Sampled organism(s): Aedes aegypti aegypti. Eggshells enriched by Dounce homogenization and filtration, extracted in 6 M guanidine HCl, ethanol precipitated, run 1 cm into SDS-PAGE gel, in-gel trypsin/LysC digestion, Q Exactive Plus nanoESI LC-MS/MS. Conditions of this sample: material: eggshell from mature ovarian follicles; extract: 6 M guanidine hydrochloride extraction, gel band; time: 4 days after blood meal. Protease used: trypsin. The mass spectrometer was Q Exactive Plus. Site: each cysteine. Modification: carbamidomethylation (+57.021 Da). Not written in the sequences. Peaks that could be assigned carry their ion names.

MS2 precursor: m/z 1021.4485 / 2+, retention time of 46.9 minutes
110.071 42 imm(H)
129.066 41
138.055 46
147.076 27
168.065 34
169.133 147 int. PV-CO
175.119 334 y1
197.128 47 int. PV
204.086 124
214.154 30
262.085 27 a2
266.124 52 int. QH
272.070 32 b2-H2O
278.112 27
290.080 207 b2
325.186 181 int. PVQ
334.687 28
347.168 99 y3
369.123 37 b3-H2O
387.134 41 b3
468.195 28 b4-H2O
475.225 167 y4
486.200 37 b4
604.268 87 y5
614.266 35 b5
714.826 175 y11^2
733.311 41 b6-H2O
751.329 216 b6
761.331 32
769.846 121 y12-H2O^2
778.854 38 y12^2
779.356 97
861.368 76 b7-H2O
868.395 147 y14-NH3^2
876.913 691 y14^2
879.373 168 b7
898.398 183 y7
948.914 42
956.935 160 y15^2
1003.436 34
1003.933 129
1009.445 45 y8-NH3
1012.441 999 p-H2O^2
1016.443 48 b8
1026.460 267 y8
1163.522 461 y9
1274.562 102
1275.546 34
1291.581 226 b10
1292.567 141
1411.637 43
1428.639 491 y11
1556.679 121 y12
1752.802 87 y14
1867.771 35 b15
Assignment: ECPVQHQHQFFEQGDR
Chance of being right: 99%
Modifications: only the fixed ones | Elemental formula: C87H124N28O28S | Precursor error: -1.8 ppm | Cleavages seen: 14 of 15 | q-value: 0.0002 | Residues the ladder does not order: G14-D15